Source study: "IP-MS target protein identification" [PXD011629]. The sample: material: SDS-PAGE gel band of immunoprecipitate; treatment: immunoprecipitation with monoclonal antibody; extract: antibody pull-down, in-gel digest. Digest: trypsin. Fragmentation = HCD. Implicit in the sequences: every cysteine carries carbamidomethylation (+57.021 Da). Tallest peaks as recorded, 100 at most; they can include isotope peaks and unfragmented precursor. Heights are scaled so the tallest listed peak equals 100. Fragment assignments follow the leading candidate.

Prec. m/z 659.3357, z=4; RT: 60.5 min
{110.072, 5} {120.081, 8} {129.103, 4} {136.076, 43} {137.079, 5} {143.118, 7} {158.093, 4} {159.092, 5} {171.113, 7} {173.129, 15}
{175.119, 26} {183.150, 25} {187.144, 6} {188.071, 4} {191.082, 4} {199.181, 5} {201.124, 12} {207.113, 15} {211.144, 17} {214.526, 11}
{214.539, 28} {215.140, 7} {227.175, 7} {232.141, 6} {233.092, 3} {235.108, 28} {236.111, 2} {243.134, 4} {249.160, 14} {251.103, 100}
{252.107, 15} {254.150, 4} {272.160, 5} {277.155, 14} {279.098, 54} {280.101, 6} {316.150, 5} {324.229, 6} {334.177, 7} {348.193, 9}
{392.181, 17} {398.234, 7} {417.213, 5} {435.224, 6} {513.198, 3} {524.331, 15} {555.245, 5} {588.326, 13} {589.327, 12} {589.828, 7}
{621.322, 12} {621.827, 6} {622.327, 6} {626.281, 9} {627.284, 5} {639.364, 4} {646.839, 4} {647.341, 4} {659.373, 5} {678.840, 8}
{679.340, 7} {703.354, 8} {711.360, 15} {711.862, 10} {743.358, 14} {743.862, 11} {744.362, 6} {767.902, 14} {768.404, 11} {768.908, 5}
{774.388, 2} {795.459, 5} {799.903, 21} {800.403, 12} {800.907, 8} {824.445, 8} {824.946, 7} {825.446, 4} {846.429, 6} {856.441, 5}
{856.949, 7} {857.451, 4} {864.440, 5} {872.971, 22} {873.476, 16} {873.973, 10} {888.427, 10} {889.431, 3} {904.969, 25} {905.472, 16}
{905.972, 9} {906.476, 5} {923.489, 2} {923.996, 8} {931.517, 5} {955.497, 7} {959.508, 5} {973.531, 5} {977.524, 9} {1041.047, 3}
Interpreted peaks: Imm-H at 110.072; Imm-Y at 136.076; Imm-Y isotope at 137.079; AV-CO internal at 143.118; y1-NH3+ at 158.093; AV internal at 171.113; VT-CO internal at 173.129; y1+ at 175.119; PL-CO internal at 183.150; LL-CO internal at 199.181; VT internal at 201.124; YA-CO internal at 207.113; PL internal at 211.144; LE-CO internal at 215.140; LL internal at 227.175; YA internal at 235.108; YA internal isotope at 236.111; LE internal at 243.134; YI-CO internal at 249.160; a2+ at 251.103; a2+ isotope at 252.107; AVT-H2O internal at 254.150; AVT internal at 272.160; YI internal at 277.155; b2+ at 279.098; b2+ isotope at 280.101; PLL internal at 324.229; YAV internal at 334.177; IYA internal at 348.193; b3+ at 392.181; y6++ at 398.234; YAVT internal at 435.224; y4+ at 524.331; b4+ at 555.245; y10-CH4SO++ at 589.327; y10-CH4SO++ isotope at 589.828; y10++ at 621.322; y10++ isotope at 621.827; y10++ 2nd isotope at 622.327; b5+ at 626.281; b5+ isotope at 627.284; y11-CH4SO++ at 646.839; y11-CH4SO++ isotope at 647.341; y11++ at 678.840; y11++ isotope at 679.340; y12-CH4SO++ at 711.360; y12-CH4SO++ isotope at 711.862; y12++ at 743.358; y12++ isotope at 743.862; y12++ 2nd isotope at 744.362; y13-CH4SO++ at 767.902; y13-CH4SO++ isotope at 768.404; y13-CH4SO++ 2nd isotope at 768.908; y6+ at 795.459; y13++ at 799.903; y13++ isotope at 800.403; y13++ 2nd isotope at 800.907; y14-CH4SO++ at 824.445; y14-CH4SO++ isotope at 824.946; y14-CH4SO++ 2nd isotope at 825.446; y14++ at 856.441; y14++ isotope at 856.949; y14++ 2nd isotope at 857.451; y15-CH4SO++ at 872.971; y15-CH4SO++ isotope at 873.476; y15-CH4SO++ 2nd isotope at 873.973; y15++ at 904.969; y15++ isotope at 905.472; y15++ 2nd isotope at 905.972; y15++ 3rd isotope at 906.476; y16-CH4SO++ at 923.489; y16++ at 955.497
Peptide candidates:
1) DYIYAVTPLLEDALM[Oxidation]DRDLVHR, 0.99
Modified residues: oxidation on M15; Molecular formula: C117H184N30O37S; Error: -0.9 ppm; Backbone bonds with an ion: 14 of 21; Neutral mass: 2633.314 Da
Apparently also in the isolation window: EALGHWLGLLNADGWIGR (3+, m/z 660.01): y2+ at 232.141; y5+ at 588.326; y6+ at 703.354; y7+ at 774.388; b8+ at 864.440; y8+ at 888.427; b9+ at 977.524